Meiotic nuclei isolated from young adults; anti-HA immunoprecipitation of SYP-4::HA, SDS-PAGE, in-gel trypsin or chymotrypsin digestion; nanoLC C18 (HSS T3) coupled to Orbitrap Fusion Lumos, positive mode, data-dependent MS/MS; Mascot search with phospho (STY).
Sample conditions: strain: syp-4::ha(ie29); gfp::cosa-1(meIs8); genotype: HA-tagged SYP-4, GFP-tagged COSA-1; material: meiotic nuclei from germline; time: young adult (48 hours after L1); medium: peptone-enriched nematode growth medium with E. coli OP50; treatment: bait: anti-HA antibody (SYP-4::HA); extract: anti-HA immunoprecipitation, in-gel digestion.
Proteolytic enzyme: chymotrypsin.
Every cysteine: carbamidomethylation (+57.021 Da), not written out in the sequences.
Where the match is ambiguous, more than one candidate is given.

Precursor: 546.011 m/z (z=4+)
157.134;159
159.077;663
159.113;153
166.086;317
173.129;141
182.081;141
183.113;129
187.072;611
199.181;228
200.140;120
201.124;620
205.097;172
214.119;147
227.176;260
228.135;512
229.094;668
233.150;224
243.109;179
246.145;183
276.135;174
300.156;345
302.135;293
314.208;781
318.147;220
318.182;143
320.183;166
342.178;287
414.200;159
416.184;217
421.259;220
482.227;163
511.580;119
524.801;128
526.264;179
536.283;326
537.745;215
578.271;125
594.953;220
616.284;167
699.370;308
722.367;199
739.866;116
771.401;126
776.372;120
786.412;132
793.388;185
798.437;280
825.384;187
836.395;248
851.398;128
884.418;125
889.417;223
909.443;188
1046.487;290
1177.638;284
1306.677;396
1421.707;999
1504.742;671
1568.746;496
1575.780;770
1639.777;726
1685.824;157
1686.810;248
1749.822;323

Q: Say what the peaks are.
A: 159.08 is a2, 166.09 is y1, 187.07 is b2, 300.16 is b3, 414.20 is b4, 421.26 is y3, 524.80 is y8++, 536.28 is y4, 884.42 is y14++, 1177.64 is y9, 1306.68 is y10, 1421.71 is y11, 1504.74 is y12-CH4SO, 1568.75 is y12, 1575.78 is y13-CH4SO, 1639.78 is y13, 1749.82 is y14-H2O

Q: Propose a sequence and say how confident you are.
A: DALNQAM(+15.99)DEEIKRDDRVF [99%]

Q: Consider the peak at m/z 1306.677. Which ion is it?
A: At m/z 1306.677: y10, corresponding to the last 10 residues (EEIKRDDRVF), charge 1+.

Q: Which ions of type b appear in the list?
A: b2, b3 and b4.

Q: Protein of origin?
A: Pyruvate dehydrogenase E1 component subunit beta, mitochondrial (pdhb-1, O44451), residues 29 to 46.